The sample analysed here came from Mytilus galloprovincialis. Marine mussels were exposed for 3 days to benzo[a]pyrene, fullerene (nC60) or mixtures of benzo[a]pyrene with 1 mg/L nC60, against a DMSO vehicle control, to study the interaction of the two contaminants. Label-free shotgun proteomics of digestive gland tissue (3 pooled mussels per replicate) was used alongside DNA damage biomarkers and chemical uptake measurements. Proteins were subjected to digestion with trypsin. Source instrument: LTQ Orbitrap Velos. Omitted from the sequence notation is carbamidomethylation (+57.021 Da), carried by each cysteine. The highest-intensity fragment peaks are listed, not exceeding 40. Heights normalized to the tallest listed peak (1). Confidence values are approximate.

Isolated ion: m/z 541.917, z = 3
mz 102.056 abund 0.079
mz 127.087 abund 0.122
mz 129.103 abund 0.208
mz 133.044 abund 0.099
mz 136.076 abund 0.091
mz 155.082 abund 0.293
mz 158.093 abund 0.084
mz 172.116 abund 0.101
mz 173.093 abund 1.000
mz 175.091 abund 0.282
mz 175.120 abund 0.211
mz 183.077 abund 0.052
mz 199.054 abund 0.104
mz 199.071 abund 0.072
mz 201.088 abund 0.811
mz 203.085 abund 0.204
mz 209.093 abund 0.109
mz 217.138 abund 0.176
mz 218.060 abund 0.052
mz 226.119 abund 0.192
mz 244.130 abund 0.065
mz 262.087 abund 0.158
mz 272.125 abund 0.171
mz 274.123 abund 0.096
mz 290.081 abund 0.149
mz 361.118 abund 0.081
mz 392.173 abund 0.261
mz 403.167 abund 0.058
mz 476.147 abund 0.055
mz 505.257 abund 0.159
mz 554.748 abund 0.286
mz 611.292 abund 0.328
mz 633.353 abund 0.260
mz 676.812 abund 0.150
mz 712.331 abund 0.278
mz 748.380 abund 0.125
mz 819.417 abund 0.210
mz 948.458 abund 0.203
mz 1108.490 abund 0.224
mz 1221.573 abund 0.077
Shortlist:
  AEAMLCEADKIGCR (0.99)
Modifications: only the fixed ones
Molecular formula: C64H110N20O23S3
Calculated mass: 1622.7215 Da
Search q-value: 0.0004
Species: Mytilus galloprovincialis
Neutral mass: 1622.729 Da
Marked peaks: y1 +R = 175.12; y3 +GC = 392.17; y4 +I = 505.26; y5 +K = 633.35; y6 +D = 748.38; y7 +A = 819.42; y8 +E = 948.46; y9 +C = 1108.49; y9(2+) = 554.75; y10 +L = 1221.57; y10(2+) = 611.29; y11(2+) +M = 676.81; y12(2+) +A = 712.33; b2 +AE = 201.09; b3 +A = 272.13; b4 +M = 403.17; y1-NH3 = 158.09; b2-H2O = 183.08; a2 = 173.09; a3 = 244.13; int AM-CO = 175.09; int AM = 203.09; int GC = 218.06; int CE-CO = 262.09; int LC = 274.12; int CE = 290.08; int CEA = 361.12; int CEAD = 476.15; E immonium = 102.06; C(cam) immonium = 133.04